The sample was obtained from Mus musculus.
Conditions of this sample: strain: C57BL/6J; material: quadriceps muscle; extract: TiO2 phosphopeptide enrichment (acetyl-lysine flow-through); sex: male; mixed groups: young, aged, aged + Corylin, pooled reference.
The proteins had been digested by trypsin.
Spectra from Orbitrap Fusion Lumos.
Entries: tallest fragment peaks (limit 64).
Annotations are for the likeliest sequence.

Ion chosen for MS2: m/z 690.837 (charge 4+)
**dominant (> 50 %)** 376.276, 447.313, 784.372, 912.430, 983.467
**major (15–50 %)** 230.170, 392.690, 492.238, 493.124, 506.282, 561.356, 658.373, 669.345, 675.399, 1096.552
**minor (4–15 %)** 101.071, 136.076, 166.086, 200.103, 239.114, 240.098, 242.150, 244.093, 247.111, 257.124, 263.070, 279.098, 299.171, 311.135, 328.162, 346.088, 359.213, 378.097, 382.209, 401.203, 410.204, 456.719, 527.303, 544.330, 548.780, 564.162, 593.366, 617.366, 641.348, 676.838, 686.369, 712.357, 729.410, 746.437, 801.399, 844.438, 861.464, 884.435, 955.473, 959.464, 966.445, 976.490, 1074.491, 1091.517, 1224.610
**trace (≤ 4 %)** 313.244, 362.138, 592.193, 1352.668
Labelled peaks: 101.071 = immonium Q, 136.076 = immonium Y, 200.103 = internal QA, 230.170 = tag ion, 242.150 = internal LQ, 244.093 = internal DQ, 247.111 = internal VM(+15.99), 257.124 = internal QQ, 263.070 = internal M(+15.99)D, 279.098 = internal YD, 299.171 = internal QAV, 328.162 = internal QQA, 346.088 = internal DDD, 359.213 = b1, 362.138 = internal VM(+15.99)D, 376.276 = y1, 378.097 = internal M(+15.99)DD, 447.313 = y2, 493.124 = internal M(+15.99)DDD, 506.282 = b2, 544.330 = y3-17, 561.356 = y3, 641.348 = a3, 658.373 = y4-17, 669.345 = b3, 675.399 = y4, 729.410 = y5-17, 746.437 = y5, 784.372 = b4, 844.438 = y6-17, 861.464 = y6, 884.435 = a5, 912.430 = b5, 955.473 = a6, 959.464 = y7-17, 966.445 = b6-17, 976.490 = y7, 983.467 = b6, 1074.491 = y8-17, 1091.517 = y8, 1096.552 = b7, 1224.610 = b8, 1352.668 = b9
Rank 1: (+229.16)-Q(+0.98)FYDQALQQAVM(+15.99)DDDANNAK(+229.16)
Conf.: 99%
Matched intensity: 83%; Bond coverage: 17 of 19; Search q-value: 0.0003; Protein: CD81 antigen (Cd81, P35762); Protein positions: 125-144; Precursor neutral mass: 2759.319 Da; Order taken from the database: A10-M12